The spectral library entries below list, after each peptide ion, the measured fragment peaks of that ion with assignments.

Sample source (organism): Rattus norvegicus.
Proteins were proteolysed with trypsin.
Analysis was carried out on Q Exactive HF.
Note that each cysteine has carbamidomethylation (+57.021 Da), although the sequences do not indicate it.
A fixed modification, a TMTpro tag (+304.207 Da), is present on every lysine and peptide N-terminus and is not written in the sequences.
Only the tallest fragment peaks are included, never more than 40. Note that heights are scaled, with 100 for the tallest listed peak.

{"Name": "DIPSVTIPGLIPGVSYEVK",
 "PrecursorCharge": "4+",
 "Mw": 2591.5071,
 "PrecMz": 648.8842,
 "peak_list": [[136.076, 21, "immonium Y"], [155.081, 43, "internal PG"], [183.113, 7], [223.107, 7], [240.170, 8], [254.150, 10, "internal PGV"], [268.165, 65, "internal IPG"], [323.172, 7], [341.182, 6, "internal PGVS"], [353.254, 23], [367.197, 19], [381.249, 17, "internal IPGL"], [420.240, 24, "b1"], [451.319, 64, "y1"], [505.330, 6, "a2"], [533.325, 86, "b2"], [550.388, 46, "y2"], [630.377, 7, "b3"], [633.287, 12, "internal PGVSYE"], [679.431, 25, "y3"], [699.399, 30, "b4-H2O"], [717.410, 50, "b4"], [721.424, 5], [732.356, 5], [788.483, 6, "a5"], [798.467, 13, "b5-H2O"], [816.478, 26, "b5"], [842.493, 13, "y4"], [873.495, 5], [881.504, 7], [899.515, 100, "b6-H2O"], [917.525, 56, "b6"], [929.525, 25, "y5"], [1012.599, 16, "b7-H2O"], [1030.609, 20, "b7"], [1085.615, 7, "y7"], [1164.658, 7, "y8-H2O"], [1182.668, 89, "y8"], [1295.748, 7, "y9"], [1562.909, 6, "y12"]]}
Reliability: almost certain, 99%

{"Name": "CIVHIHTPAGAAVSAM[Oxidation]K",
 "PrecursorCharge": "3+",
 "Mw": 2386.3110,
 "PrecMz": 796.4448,
 "peak_list": [[110.071, 92, "immonium H"], [451.320, 27, "y1"], [534.357, 20, "y2-CH4SO"], [578.330, 31, "b2"], [605.394, 18, "y3-CH4SO"], [677.397, 98, "b3"], [692.426, 51, "y4-CH4SO"], [725.365, 43], [756.424, 44, "y4"], [768.410, 38], [786.461, 35, "a4"], [791.495, 21, "y5-CH4SO"], [814.456, 88, "b4"], [899.546, 19, "a5"], [927.540, 100, "b5"], [990.590, 16, "y8-CH4SO"], [1015.586, 43], [1036.603, 45, "a6"], [1064.600, 72, "b6"], [1121.616, 25], [1137.652, 16, "a7"], [1147.636, 68, "b7-H2O"], [1158.680, 87, "y10-CH4SO"], [1165.646, 53, "b7"], [1222.678, 65, "y10"], [1370.603, 20], [1430.817, 16], [1433.827, 20], [1442.779, 18, "y12-H2O"], [1461.795, 35, "b11"], [1527.732, 59], [1532.832, 32, "b12"], [1627.905, 98], [2148.182, 16], [2162.182, 21], [2166.197, 26], [2230.193, 18], [2304.308, 30], [2322.317, 20], [2368.302, 17]]}
Reliability: almost certain, 99%

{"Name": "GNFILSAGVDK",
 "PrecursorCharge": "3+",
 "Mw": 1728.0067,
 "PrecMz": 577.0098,
 "peak_list": [[110.071, 6], [120.081, 26, "immonium F"], [136.076, 4], [159.076, 3, "internal SA"], [159.092, 8], [183.113, 3], [212.103, 3], [216.098, 4, "internal SAG"], [230.170, 4], [233.180, 3], [305.215, 7, "tag ion"], [323.225, 11], [326.146, 3], [388.288, 4], [451.320, 43, "y1"], [476.279, 22, "b2"], [550.388, 4], [566.347, 40, "y2"], [595.352, 15, "a3"], [623.347, 100, "b3"], [664.432, 2], [665.415, 8, "y3"], [708.437, 9, "a4"], [722.437, 25, "y4"], [736.432, 63, "b4"], [793.474, 6, "y5"], [840.406, 8], [849.515, 12, "b5"], [880.506, 8, "y6"], [903.453, 3], [918.537, 9, "b6-H2O"], [936.549, 4, "b6"], [993.595, 2, "y7"], [1002.521, 3], [1064.605, 4, "b8"], [1072.646, 2], [1131.565, 5], [1317.644, 2], [1370.776, 3], [1908.039, 2]]}
Reliability: almost certain, 99%

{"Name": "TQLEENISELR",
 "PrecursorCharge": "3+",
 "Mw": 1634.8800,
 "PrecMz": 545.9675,
 "peak_list": [[110.071, 6], [158.092, 6, "y1-NH3"], [175.119, 23, "y1"], [200.139, 5], [217.082, 7, "internal SE"], [226.082, 6], [241.082, 7], [243.134, 6, "internal LE"], [271.177, 9, "y2-NH3"], [288.203, 33, "y2"], [305.214, 6, "tag ion"], [388.252, 17], [405.278, 7], [406.262, 32, "b1"], [417.246, 10, "y3"], [423.289, 13], [433.273, 9], [451.320, 6], [504.278, 69, "y4"], [506.326, 9, "a2"], [516.310, 21, "b2-H2O"], [533.317, 7], [534.321, 100, "b2"], [602.383, 7], [617.362, 27, "y5"], [619.410, 12, "a3"], [647.405, 41, "b3"], [714.378, 9, "y6-NH3"], [731.404, 41, "y6"], [776.447, 29, "b4"], [842.435, 8, "y7-H2O"], [843.421, 12, "y7-NH3"], [860.447, 45, "y7"], [905.489, 14, "b5"], [954.453, 7], [971.479, 8, "y8-H2O"], [972.464, 11, "y8-NH3"], [989.490, 22, "y8"], [1019.533, 12, "b6"], [1069.639, 12]]}
Reliability: almost certain, 99%

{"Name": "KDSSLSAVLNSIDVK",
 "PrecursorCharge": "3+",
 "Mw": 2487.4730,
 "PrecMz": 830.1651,
 "peak_list": [[230.170, 7], [233.180, 5], [305.215, 5, "tag ion"], [440.262, 31], [451.320, 33, "y1"], [550.389, 30, "y2"], [665.416, 39, "y3"], [778.499, 14, "y4"], [852.543, 16, "b2"], [865.531, 20, "y5"], [962.548, 4, "y6-NH3"], [979.574, 25, "y6"], [1026.607, 8, "b4"], [1092.659, 19, "y7"], [1111.697, 8, "a5"], [1136.622, 4], [1139.693, 17, "b5"], [1191.728, 4, "y8"], [1208.714, 10, "b6-H2O"], [1226.724, 38, "b6"], [1236.695, 8], [1239.706, 5], [1269.767, 15, "a7"], [1279.752, 28, "b7-H2O"], [1297.761, 92, "b7"], [1349.791, 5, "y10"], [1368.835, 11, "a8"], [1396.830, 100, "b8"], [1509.914, 39, "b9"], [1623.956, 26, "b10"], [1692.974, 13, "b11-H2O"], [1710.987, 14, "b11"], [1921.079, 5, "b13-H2O"], [1939.100, 11, "b13"], [2310.323, 6], [2313.334, 9], [2327.344, 28], [2331.356, 21], [2470.456, 12], [2487.477, 19]]}
Reliability: almost certain, 99%

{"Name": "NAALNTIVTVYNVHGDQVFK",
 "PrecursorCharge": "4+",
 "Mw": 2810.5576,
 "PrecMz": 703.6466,
 "peak_list": [[110.071, 21, "immonium H"], [120.081, 11, "immonium F"], [136.076, 9, "immonium Y"], [173.128, 8, "internal VT-CO"], [198.087, 18, "internal NT-H2O"], [201.123, 9, "internal VT"], [216.098, 10, "internal NT"], [228.134, 8, "internal LN"], [278.114, 9, "internal YN"], [281.173, 18], [311.172, 9], [377.182, 6, "internal VYN"], [419.258, 10, "b1"], [422.248, 8], [451.320, 33, "y1"], [478.796, 9], [490.295, 34, "b2"], [561.332, 100, "b3"], [577.298, 7], [598.389, 41, "y2"], [674.416, 94, "b4"], [697.457, 14, "y3"], [788.458, 40, "b5"], [825.516, 14, "y4"], [871.496, 83, "b6-H2O"], [889.506, 76, "b6"], [940.543, 12, "y5"], [957.571, 10], [984.580, 12, "b7-H2O"], [997.564, 53, "y6"], [1002.593, 7, "b7"], [1113.533, 7], [1134.623, 75, "y7"], [1233.692, 14, "y8"], [1347.735, 16, "y9"], [1510.798, 38, "y10"], [1609.865, 18, "y11"], [1710.913, 39, "y12"], [1791.963, 10, "y13-H2O"], [1809.983, 42, "y13"]]}
Reliability: almost certain, 99%